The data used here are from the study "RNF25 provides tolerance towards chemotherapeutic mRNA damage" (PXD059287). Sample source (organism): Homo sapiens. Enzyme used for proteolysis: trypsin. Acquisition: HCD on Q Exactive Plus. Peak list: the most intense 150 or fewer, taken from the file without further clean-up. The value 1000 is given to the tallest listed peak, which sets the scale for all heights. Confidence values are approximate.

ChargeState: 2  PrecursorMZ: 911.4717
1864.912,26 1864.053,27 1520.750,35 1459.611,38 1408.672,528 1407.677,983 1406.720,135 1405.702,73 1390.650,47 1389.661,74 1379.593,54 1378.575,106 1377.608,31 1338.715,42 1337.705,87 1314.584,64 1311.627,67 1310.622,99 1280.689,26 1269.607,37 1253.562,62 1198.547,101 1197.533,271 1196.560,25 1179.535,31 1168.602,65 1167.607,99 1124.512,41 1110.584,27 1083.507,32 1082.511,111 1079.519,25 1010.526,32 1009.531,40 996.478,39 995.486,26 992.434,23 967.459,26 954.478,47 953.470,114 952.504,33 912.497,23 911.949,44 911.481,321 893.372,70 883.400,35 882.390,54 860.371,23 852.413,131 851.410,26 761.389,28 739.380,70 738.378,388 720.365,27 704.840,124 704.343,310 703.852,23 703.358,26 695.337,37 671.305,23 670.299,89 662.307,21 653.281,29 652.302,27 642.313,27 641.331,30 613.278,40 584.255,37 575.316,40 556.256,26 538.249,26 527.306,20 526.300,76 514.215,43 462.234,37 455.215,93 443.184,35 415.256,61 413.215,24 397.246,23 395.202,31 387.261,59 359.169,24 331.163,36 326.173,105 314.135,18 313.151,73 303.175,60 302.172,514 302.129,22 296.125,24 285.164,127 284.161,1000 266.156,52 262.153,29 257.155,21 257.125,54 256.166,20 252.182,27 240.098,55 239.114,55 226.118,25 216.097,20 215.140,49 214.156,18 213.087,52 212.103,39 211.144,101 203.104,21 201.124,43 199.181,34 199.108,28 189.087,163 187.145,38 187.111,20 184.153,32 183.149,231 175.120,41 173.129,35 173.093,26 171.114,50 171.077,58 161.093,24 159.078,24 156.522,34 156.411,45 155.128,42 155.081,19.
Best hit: TSLLPIDETNPDLEEK[+8.0142]
Assignment confidence: very likely
Also possible: none found
Modified residues: a heavy SILAC label on K16
Calculated mass: 1820.9135 Da
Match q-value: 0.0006
From protein: Activating transcription factor 7-interacting protein 1 (ATF7IP, Q6VMQ6)
Location: 455-470
Observed mass: 1820.929 Da
Peaks accounted for: 155.128 [y1], 161.093 [a2], 171.077 [b2-H2O], 173.129 [internal SL-CO], 183.149 [internal LP-CO], 184.153 [internal LP-CO isotope], 189.087 [b2], 201.124 [internal SL], 211.144 [internal LP], 212.103 [internal NP], 213.087 [internal PD], 216.097 [internal TN], 266.156 [y2-H2O], 284.161 [b3-H2O], 285.164 [b3-H2O isotope], 302.172 [b3], 303.175 [b3 isotope], 313.151 [internal TNP], 326.173 [internal PID], 387.261 [a4], 395.202 [y3-H2O], 397.246 [b4-H2O], 413.215 [y3], 415.256 [b4], 455.215 [internal PIDE], 526.300 [y4], 527.306 [y4 isotope], 584.255 [internal PDLEE], 641.331 [y5], 695.337 [y12-H2O++], 704.343 [y12++], 704.840 [y12++ isotope], 720.365 [y6-H2O], 738.378 [y6], 739.380 [y6 isotope], 852.413 [y7], 952.504 [b9-H2O], 953.470 [y8], 954.478 [y8 isotope], 1082.511 [y9], 1083.507 [y9 isotope], 1179.535 [y10-H2O], 1197.533 [y10], 1198.547 [y10 isotope], 1310.622 [y11], 1311.627 [y11 isotope], 1389.661 [y12-H2O], 1407.677 [y12], 1408.672 [y12 isotope], 1520.750 [y13]